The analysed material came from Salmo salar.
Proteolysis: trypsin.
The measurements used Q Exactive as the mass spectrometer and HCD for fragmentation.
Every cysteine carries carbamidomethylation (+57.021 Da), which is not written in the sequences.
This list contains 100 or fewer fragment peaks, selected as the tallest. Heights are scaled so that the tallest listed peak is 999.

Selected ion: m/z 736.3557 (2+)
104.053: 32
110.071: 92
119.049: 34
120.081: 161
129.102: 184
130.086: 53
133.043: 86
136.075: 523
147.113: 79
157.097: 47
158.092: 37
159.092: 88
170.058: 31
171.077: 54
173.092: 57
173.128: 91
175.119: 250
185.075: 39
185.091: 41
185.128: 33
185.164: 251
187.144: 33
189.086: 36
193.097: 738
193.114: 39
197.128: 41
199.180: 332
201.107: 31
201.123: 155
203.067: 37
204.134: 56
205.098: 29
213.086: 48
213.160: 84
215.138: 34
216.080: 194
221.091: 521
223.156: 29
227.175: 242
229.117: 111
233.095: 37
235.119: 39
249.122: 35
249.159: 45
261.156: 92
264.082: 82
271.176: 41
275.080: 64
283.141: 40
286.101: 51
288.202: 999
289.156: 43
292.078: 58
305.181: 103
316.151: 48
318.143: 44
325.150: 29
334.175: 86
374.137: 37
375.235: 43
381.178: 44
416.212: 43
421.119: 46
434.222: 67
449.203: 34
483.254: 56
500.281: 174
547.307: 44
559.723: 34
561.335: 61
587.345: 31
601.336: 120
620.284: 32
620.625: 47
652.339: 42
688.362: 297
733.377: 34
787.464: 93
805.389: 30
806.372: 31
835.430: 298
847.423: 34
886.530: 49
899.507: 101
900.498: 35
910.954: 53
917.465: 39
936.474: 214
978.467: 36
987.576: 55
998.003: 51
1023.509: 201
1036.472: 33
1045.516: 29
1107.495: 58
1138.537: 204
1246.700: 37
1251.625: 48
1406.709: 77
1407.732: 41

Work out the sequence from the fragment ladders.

The precursor, m/z 736.3557 with charge state 2+, has neutral mass 1470.697 Da.

y series, reading in from the C-terminus, initial value water plus a proton (19.018):
y1 175.119: +156.101 = R
y2 288.202: +113.083 = L/I
y4 500.281: +212.079 = perhaps D + P (order unknown)
y5 601.336: +101.055 = T
y6 688.362: +87.026 = S
y7 835.430: +147.068 = F
y8 936.474: +101.044 = T
y9 1023.509: +87.035 = S
y10 1138.537: +115.028 = D
y11 1251.625: +113.088 = L/I
Remaining mass between the last y ion and MH+: 220.08 = perhaps G + Y (order unknown)

b ions in order from the N-terminus, measured from a proton (1.007):
b2 221.091: +220.084 = perhaps G + Y (order unknown)
b3 334.175: +113.084 = L/I
b4 449.203: +115.028 = D

These singly charged ions give only part of the sequence: <gap 220.084>LDSTFST<gap 212.079>LR. I and L are not distinguished.

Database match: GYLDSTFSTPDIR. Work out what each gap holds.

220.084 Da is GY, whose residues add up to 220.085.
212.079 Da is PD, whose residues add up to 212.080.
Total: 1470.699 Da calculated, 1470.697 Da from the precursor.

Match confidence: 0.99
Marked peaks: [(120.081, "immonium F"), (136.075, "immonium Y"), (158.092, "y1-NH3+"), (171.077, "internal ST-H2O"), (175.119, "y1+"), (185.091, "internal PD-CO"), (189.086, "internal ST"), (193.097, "a2+"), (201.123, "internal LD-CO"), (203.067, "internal DS"), (213.086, "internal PD"), (221.091, "b2+"), (229.117, "internal LD"), (249.122, "internal TF"), (271.176, "y2-NH3+"), (288.202, "y2+"), (316.151, "internal LDS"), (334.175, "b3+"), (449.203, "b4+"), (483.254, "y4-NH3+"), (500.281, "y4+"), (601.336, "y5+"), (688.362, "y6+"), (835.430, "y7+"), (936.474, "y8+"), (1023.509, "y9+"), (1138.537, "y10+"), (1251.625, "y11+")]
Probably co-isolated: LLASTTVSLNLVNK [z=2] - y1+ 147.113, b2+ 227.175, y2+ 261.156, y7+ 787.464, y8+ 886.530, y9+ 987.576, y12+ 1246.700